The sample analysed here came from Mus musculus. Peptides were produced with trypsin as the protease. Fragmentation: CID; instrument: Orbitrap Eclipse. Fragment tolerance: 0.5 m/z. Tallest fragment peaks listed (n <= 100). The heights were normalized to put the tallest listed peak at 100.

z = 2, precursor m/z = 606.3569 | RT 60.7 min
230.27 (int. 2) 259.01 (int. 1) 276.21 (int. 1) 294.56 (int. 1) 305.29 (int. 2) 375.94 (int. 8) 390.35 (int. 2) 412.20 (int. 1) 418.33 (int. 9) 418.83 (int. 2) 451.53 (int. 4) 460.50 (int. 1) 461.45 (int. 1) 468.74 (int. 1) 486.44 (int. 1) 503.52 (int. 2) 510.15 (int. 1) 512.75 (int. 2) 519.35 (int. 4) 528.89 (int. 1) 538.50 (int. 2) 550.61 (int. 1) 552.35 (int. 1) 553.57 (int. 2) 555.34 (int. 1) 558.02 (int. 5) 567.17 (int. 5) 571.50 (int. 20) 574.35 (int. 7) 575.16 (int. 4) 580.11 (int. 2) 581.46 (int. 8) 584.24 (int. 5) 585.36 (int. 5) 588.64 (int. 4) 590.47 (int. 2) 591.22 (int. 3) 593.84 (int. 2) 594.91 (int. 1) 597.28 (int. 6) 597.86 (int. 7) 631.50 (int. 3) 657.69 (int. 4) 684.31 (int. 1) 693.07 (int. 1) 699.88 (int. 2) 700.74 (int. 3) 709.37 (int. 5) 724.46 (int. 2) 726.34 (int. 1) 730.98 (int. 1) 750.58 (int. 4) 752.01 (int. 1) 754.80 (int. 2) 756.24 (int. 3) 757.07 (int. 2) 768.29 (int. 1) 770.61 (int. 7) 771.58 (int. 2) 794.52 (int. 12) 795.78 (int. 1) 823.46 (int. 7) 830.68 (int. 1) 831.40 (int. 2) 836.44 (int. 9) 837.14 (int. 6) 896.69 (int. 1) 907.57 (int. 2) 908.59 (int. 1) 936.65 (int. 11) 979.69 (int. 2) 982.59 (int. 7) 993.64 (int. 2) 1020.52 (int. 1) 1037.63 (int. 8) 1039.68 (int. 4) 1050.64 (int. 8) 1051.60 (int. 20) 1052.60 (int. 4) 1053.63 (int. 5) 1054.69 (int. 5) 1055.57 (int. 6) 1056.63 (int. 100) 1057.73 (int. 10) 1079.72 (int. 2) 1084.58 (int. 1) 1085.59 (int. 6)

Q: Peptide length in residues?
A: Residues: 7.

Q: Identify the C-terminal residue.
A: It is arginine (R).

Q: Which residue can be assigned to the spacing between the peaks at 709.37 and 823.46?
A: The match is asparagine (N): gap 114.09, residue mass 114.04.

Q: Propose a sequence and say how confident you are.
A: [TMTpro]-LYQNLTR (99%)

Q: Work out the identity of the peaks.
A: 390.35 a1, 418.33 b1, 581.46 b2, 631.50 y5, 709.37 b3, 794.52 y6, 823.46 b4, 936.65 b5, 1037.63 b6

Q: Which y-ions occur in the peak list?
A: y5 and y6.

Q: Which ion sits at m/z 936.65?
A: m/z 936.65 is assigned as b5, that is, the first 5 residues (LYQNL), charge 1+.